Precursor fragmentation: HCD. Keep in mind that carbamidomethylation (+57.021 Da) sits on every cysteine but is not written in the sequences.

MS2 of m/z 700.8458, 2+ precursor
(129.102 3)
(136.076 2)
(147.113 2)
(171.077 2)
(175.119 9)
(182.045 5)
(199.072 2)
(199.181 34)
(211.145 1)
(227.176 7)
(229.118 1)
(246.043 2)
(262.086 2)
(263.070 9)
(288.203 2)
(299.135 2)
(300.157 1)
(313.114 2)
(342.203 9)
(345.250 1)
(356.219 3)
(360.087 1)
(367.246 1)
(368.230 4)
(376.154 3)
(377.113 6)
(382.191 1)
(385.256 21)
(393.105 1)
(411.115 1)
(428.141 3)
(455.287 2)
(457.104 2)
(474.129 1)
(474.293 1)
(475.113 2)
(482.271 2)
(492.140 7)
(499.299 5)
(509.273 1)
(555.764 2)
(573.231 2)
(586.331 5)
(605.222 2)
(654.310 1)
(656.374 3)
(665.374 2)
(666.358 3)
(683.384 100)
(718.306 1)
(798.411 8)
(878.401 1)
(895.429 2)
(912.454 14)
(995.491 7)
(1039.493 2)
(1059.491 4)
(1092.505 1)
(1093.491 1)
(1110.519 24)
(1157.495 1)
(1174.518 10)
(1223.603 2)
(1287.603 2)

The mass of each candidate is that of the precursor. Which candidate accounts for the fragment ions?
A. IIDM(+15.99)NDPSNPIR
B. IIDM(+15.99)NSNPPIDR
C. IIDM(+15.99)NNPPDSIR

The answer is A, IIDM(+15.99)NDPSNPIR. Counting the matched b and y ions gives 14 for A, 8 for B and 9 for C.

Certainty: 99%
Ions assigned:
mz,ion
683.384,y(6)
199.181,a(2)
1110.519,y(10)-CH4SO
385.256,y(3)
912.454,y(8)
1174.518,y(10)
342.203,b(3)
175.119,y(1)
263.070,int. DM(+15.99)
798.411,y(7)
995.491,y(9)-CH4SO
227.176,b(2)
492.140,int. DM(+15.99)ND
377.113,int. DM(+15.99)N
499.299,y(4)
586.331,y(5)
368.230,y(3)-NH3
1059.491,y(9)
666.358,y(6)-NH3
376.154,int. IDM(+15.99)
1223.603,y(11)-CH4SO
895.429,y(8)-NH3
482.271,y(4)-NH3
299.135,int. PSN
262.086,int. M(+15.99)N
288.203,y(2)
1287.603,y(11)
665.374,y(6)-H2O
211.145,int. PI
229.118,int. ID
509.273,int. PSNPI
1157.495,y(10)-NH3
367.246,y(3)-H2O
718.306,b(6)
654.310,b(6)-CH4SO